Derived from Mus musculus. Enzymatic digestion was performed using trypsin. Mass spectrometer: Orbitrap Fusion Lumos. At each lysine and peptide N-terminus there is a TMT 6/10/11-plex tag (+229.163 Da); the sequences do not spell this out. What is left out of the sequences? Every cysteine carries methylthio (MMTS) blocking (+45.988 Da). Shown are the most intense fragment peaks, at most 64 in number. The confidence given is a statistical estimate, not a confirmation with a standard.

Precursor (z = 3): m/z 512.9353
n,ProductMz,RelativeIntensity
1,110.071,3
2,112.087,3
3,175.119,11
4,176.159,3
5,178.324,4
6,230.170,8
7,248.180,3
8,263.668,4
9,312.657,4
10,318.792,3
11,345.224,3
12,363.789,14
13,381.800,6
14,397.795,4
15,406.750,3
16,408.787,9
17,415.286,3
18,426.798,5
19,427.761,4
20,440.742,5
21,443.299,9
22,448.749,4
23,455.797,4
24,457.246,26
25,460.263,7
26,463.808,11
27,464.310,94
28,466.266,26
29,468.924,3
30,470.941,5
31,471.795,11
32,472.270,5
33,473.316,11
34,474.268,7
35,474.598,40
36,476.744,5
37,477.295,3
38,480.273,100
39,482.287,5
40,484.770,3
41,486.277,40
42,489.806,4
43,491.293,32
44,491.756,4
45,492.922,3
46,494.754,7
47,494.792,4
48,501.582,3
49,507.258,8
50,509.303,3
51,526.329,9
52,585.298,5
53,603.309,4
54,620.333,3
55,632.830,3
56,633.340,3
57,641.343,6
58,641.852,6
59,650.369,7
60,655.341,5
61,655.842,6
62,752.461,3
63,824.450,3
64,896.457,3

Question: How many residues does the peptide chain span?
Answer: Residues: 11.

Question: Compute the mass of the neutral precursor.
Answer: 1535.784 Da, where the mass equals 3 times (m/z − 1.00728).

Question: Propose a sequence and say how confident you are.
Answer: ARS(+79.97)PGREEVAR (99%)

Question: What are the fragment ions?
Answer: 175.119 y1+, 345.224 y3+, 474.268 y4+, 603.309 y5+, 457.246 y8++, 312.657 b3++, 585.298 y5-H2O+, 896.457 y8-NH3+, 491.756 y9-H3PO4++, 526.329 b3-H3PO4+, 263.668 b3-H3PO4++, 480.273 parent-H3PO4+++, 507.258 parent-NH3+++, 112.087 imm. R-NH3, 230.170 intact tag

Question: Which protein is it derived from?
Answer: PH domain-containing protein (Q8CBS0), residues 76 to 86 (other genes whose proteins hold it: 1).